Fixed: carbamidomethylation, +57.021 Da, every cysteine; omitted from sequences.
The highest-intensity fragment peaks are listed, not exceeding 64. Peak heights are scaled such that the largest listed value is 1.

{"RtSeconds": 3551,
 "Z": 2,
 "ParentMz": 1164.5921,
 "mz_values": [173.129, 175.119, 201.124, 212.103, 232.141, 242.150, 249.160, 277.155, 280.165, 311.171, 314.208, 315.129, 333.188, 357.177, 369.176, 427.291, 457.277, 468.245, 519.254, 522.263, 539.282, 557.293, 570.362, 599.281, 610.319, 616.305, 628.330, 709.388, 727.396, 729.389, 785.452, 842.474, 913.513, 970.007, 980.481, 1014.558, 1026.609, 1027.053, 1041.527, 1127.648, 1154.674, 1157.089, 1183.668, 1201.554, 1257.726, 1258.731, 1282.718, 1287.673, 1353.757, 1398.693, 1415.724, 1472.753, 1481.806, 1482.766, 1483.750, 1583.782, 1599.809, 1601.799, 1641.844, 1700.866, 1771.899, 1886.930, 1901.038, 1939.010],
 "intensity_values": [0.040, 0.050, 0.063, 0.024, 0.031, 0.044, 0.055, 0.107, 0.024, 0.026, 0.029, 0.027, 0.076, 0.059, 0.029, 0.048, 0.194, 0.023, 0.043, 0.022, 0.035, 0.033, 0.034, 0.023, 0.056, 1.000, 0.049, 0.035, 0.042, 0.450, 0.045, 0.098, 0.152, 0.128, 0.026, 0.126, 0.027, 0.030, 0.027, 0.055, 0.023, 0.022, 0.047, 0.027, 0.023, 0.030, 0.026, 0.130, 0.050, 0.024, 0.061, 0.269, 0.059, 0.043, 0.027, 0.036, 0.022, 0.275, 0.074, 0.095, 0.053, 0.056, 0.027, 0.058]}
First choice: SILQDAVEGQCLTAILPGETGR
How sure: near certain, 99%
Lower-ranked matches: -
PTMs: only the fixed ones
Chemical formula: C98H166N28O35S
Mass error: -4.1 ppm
Backbone bonds with an ion: 19 of 21
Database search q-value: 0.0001
Source protein: Slr0935 protein (slr0935, P74300)
Species: Synechocystis sp.
Residues whose order the peaks leave open: S1-I2, G18-E19
Ion assignments: a2 (173.129), y1 (175.119), b2 (201.124), y2 (232.141), int LQ (242.150), b3 (314.208), int QDA (315.129), y3 (333.188), int LQD (357.177), y5 (519.254), b5-H2O (539.282), b5 (557.293), y6-NH3 (599.281), b6-H2O (610.319), y6 (616.305), b6 (628.330), b7-H2O (709.388), b7 (727.396), y7 (729.389), y8 (842.474), y9 (913.513), y10 (1014.558), b10 (1041.527), y11 (1127.648), b11 (1201.554), y12 (1287.673), y13 (1415.724), y14 (1472.753), y15-H2O (1583.782), b15 (1599.809), y15 (1601.799), y16 (1700.866), y17 (1771.899), y18 (1886.930)
Likely interfering peptide: YLLPSICGAAQQLQSQLPNVK (2+, m/z 1164.62): b2 (277.155), y4 (457.277), y5 (570.362), y7 (785.452), y11 (1282.718), y12 (1353.757), y14 (1481.806), y15 (1641.844), y18 (1939.010)

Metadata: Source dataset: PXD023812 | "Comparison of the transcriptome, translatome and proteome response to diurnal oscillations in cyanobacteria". The sample derives from Synechocystis sp. PCC 6803 substr. GT-I. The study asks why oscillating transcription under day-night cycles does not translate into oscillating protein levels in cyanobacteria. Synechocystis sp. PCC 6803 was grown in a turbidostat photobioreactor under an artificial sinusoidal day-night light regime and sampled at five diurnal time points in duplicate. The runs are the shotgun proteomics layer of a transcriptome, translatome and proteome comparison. Sample conditions: strain: PCC 6803 substrain GT-I; material: cells; medium: BG-11; setting: turbidostat photobioreactor, artificial day-night light regime, 7% CO2. The enzyme used for digestion was trypsin. Acquisition details: instrument Q Exactive HF, fragmentation HCD.